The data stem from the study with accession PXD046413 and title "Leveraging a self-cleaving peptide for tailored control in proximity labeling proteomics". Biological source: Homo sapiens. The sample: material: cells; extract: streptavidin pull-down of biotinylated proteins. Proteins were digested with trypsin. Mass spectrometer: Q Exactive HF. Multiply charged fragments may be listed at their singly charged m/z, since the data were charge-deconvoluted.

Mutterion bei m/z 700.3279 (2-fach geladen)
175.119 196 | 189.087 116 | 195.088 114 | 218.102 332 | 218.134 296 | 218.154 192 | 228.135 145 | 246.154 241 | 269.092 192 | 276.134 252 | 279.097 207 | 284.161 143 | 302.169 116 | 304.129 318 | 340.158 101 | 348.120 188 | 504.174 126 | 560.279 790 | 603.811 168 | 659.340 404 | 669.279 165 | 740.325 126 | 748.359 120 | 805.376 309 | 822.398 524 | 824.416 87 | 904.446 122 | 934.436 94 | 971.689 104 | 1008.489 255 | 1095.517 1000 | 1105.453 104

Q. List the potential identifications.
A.
1. TSPYEYVQEQR: 99%

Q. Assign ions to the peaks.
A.
560.279,y4
822.398,y6
659.340,y5
805.376,y6-NH3
175.119,y1
189.087,b2
934.436,y7-NH3

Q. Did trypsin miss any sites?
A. Count: 0.

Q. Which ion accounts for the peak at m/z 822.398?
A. mz=822.398; ion=y6; description=the last 6 residues (YVQEQR), charge 1+

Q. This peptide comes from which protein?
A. Hornerin (HRNR, Q86YZ3), residues 2835 to 2845.

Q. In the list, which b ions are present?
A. b2.